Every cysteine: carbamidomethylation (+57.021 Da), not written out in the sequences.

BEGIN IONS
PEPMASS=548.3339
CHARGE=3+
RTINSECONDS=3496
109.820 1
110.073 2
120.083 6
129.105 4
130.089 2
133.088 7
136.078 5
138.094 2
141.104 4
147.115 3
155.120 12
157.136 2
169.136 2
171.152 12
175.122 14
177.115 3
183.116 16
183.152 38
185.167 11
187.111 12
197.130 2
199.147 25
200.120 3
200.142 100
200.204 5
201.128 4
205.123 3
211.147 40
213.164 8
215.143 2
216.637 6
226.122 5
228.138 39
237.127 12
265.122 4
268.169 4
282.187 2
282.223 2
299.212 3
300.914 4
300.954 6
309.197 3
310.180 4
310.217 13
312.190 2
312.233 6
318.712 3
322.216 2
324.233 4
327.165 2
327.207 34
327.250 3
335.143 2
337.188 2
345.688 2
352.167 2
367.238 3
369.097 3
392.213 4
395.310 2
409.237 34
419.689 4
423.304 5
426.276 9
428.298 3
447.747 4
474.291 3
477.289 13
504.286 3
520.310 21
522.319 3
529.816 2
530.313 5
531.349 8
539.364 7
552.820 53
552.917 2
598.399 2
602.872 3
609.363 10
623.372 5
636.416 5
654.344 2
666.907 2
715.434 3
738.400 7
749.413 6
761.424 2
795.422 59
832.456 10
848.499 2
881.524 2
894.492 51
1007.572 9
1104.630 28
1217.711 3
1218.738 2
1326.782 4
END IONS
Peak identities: y1 at 175.122, y3 at 409.237, y3 2+ at 205.123, y4 at 522.319, y5 at 623.372, y5 2+ at 312.190, y6 at 738.400, y7 at 795.422, y8 at 894.492, y8 2+ at 447.747, y9 at 1007.572, y10 at 1104.630, y10 2+ at 552.820, y11 at 1217.711, y11 2+ at 609.363, b2 at 228.138, b3 at 327.207, b4 at 426.276, b5 at 539.364, b6 at 636.416, y3-NH3 at 392.213, b3-H2O at 309.197, b3-NH3 at 310.180, a2 at 200.142, a3 at 299.212, internal VV-CO at 171.152, internal LP-CO at 183.152, internal LV-CO at 185.167, internal TI-H2O at 197.130, internal VV at 199.147, internal LP at 211.147, internal LV at 213.164, internal TI at 215.143, internal VLP at 310.217, internal LVV at 312.233, internal LPI at 324.233, internal PIVG at 367.238, internal VLPI at 423.304, Imm-H at 110.073
Sequence: NLVVLPIVGS[+27.9949]TIPHR
Reliability: 90%
Lower-ranked matches: nothing close
Modifications: formylation on S10 | Mass error: +14.1 ppm | Intensity explained: 72% | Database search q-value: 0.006 | Protein match: Small ribosomal subunit protein uS5 (rpsE, A0A1D2L5F4) | Taxon: Brochothrix thermosphacta | Neutral mass: 1641.980 Da

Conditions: Digested with trypsin. Peptides were fragmented with HCD and the spectra were recorded on Q Exactive HF-X.